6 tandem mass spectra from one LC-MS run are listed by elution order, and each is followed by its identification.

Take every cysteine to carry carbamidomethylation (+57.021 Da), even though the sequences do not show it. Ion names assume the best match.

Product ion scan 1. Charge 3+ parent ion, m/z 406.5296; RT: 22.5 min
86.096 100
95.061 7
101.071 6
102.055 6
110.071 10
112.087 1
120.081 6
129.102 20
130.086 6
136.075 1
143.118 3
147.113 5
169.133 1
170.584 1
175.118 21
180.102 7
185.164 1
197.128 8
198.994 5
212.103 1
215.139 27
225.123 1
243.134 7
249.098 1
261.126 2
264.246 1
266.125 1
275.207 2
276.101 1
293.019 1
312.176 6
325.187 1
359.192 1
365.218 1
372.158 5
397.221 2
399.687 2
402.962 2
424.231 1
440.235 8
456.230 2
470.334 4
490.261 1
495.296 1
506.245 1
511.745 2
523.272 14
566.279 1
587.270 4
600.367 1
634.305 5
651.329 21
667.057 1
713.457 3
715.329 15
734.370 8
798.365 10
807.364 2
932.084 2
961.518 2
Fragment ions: 175.12 (y1); 312.18 (y2); 440.24 (y3); 587.27 (y4); 715.33 (y5); 243.13 (b2); 523.27 (y4-CH4SO); 651.33 (y5-CH4SO); 798.37 (y6-CH4SO); 225.12 (b2-H2O); 215.14 (a2); 261.13 (LM(+15.99) internal); 266.13 (QH internal); 276.10 (M(+15.99)Q internal); 86.10 (Imm-L/I); 101.07 (Imm-Q); 102.06 (Imm-E); 110.07 (Imm-H); 112.09 (Imm-R-NH3)
Peptide candidates:
1) IELM(+15.99)QM(+15.99)QHR	secure, 99%
Theoretical neutral mass: 1216.5693 Da
Cleavages seen: 6 of 8
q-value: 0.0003
Protein: Putative chaperonin containing t-complex protein 1, zeta subunit, tcpz (G4V5L4)
Order not fixed by the main ion series: I1-E2, L3-M4

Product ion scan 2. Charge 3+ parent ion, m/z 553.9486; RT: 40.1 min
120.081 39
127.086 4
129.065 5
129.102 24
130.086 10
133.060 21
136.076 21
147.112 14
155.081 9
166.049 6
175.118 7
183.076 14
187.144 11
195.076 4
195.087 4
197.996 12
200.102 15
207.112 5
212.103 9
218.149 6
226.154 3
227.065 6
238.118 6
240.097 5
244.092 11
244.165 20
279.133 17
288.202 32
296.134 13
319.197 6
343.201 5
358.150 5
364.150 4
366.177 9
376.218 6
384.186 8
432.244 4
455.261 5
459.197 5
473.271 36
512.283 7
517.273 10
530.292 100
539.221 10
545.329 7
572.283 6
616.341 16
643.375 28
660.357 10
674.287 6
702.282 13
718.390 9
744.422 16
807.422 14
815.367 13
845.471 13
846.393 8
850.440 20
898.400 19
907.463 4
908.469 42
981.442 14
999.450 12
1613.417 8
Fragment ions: 147.11 (y1); 218.15 (y2); 319.20 (y3); 376.22 (y4); 473.27 (y5); 530.29 (y6); 643.38 (y7); 744.42 (y8); 845.47 (y9); 244.09 (b2); 539.22 (b5); 702.28 (b6); 815.37 (b7); 129.10 (y1-H2O); 130.09 (y1-NH3); 455.26 (y5-H2O); 512.28 (y6-H2O); 227.07 (b2-NH3); 898.40 (b8-H2O); 999.45 (b9-H2O); 674.29 (a6); 127.09 (GP-CO internal); 155.08 (GP internal); 195.09 (GH internal); 212.10 (GPG internal); 296.13 (TGH internal); 358.15 (GHY internal); 459.20 (TGHY internal); 136.08 (Imm-Y)
Peptide candidates:
1) DQTGHYLTTIGPGTAK	secure, 99%
Theoretical neutral mass: 1658.8264 Da
Cleavages seen: 12 of 15
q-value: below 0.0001
Protein: Fascin, putative (C4QKQ7)
Order not fixed by the main ion series: D1-Q2, T3-H5

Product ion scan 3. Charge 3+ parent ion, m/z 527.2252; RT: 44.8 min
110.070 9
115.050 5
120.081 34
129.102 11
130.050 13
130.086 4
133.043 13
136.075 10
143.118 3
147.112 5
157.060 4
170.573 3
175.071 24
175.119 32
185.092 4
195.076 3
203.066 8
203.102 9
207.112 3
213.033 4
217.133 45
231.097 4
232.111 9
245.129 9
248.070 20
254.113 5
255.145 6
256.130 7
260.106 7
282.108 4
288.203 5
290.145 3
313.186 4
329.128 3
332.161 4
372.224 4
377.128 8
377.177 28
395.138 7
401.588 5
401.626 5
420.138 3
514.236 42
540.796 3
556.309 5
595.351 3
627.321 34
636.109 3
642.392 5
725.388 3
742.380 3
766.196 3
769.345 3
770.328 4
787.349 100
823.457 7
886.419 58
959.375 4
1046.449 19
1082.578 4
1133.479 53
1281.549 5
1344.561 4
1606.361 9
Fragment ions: 175.12 (y1); 290.15 (y2); 377.18 (y3); 514.24 (y4); 627.32 (y5); 787.35 (y6); 886.42 (y7); 1046.45 (y8); 1133.48 (y9); 203.07 (b2); 769.35 (y6-H2O); 770.33 (y6-NH3); 282.11 (b3-H2O); 175.07 (a2); 185.09 (SP internal); 217.13 (PF-CO internal); 232.11 (CV-CO internal); 245.13 (PF internal); 248.07 (SC internal); 260.11 (CV internal); 332.16 (SPF internal); 377.13 (FSC-H2O internal); 395.14 (FSC internal); 420.14 (CVC internal); 110.07 (Imm-H); 120.08 (Imm-F); 133.04 (Imm-C(cam))
Peptide candidates:
1) DSPFSCVCLHSDR	secure, 99%
Theoretical neutral mass: 1578.6555 Da
Cleavages seen: 10 of 12
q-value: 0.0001
Protein: ATP-dependent RNA helicase (A0A3Q0KRM8)
Order not fixed by the main ion series: D1-S2, P3-F4

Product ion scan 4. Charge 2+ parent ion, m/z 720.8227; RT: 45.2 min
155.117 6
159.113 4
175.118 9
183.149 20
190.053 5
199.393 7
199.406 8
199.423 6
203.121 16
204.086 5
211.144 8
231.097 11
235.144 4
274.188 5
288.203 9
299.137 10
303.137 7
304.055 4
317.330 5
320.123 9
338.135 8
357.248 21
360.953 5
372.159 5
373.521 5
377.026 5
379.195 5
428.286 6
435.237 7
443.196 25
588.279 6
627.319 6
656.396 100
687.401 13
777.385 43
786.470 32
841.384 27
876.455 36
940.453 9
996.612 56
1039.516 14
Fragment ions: 175.12 (y1); 435.24 (y3); 841.38 (y6); 940.45 (y7); 338.14 (b3); 777.39 (y6-CH4SO); 876.46 (y7-CH4SO); 1039.52 (y8-CH4SO); 320.12 (b3-H2O)
Peptide candidates:
1) SSYYVYNEIM(+15.99)R	probable, 90%
Theoretical neutral mass: 1439.6391 Da
Cleavages seen: 5 of 10
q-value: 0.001
Protein: Smp_200440 (A0A3Q0KUM9)
Order not fixed by the main ion series: S1-Y3, Y6-E8, I9-M10

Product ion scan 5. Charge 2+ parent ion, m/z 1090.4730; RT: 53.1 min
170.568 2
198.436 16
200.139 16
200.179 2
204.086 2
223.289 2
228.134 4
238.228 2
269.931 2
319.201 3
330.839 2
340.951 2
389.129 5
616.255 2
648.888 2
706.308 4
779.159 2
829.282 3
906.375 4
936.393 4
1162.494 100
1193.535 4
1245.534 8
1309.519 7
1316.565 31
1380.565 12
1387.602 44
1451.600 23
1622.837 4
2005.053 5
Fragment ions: 706.31 (y5); 936.39 (y7); 1162.49 (y9); 1309.52 (y10); 1380.57 (y11); 1451.60 (y12); 228.13 (b2); 616.26 (b6); 1245.53 (y10-CH4SO); 1316.57 (y11-CH4SO); 1387.60 (y12-CH4SO); 200.14 (a2); 389.13 (DGTD internal)
Peptide candidates:
1) NIDGTDIAAM(+15.99)PETEWQGCR	probable, 90%
Theoretical neutral mass: 2178.9310 Da
Cleavages seen: 8 of 18
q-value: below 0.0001
Order not fixed by the main ion series: N1-I2, D3-D6, P11-E12, T13-E14, W15-R19

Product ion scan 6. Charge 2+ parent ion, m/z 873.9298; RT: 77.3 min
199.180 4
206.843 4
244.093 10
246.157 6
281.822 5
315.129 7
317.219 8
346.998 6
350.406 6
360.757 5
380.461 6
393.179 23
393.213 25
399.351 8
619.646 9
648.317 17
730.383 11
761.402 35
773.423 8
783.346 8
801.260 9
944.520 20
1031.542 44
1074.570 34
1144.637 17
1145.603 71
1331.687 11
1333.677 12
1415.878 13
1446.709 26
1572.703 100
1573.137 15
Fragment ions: 317.22 (y3); 648.32 (y6); 761.40 (y7); 1074.57 (y10); 1145.60 (y11); 1331.69 (y12); 1446.71 (y13); 315.13 (AQD internal)
Peptide candidates:
1) TAQDWAEALLSEDGIK	probable, 90%
Theoretical neutral mass: 1745.8472 Da
Cleavages seen: 7 of 15
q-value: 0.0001
Order not fixed by the main ion series: T1-Q3, E7-L9, S11-D13, G14-K16
Probably co-isolated: SSFPQQSTDSDAILLSTLQNEIAR (3+, m/z 874.44): 246.16 (y2); 730.38 (y6); 944.52 (y8); 1031.54 (y9); 1144.64 (y10)

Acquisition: The sample material stems from Schistosoma mansoni. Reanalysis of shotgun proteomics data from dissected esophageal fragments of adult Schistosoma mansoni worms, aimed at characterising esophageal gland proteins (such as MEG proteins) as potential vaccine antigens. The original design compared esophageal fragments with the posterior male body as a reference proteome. Recorded for this sample: material: esophageal fragment of adult worm; time: adult, 45 days after mouse infection. Proteins were digested with trypsin. Instrument | Q Exactive HF.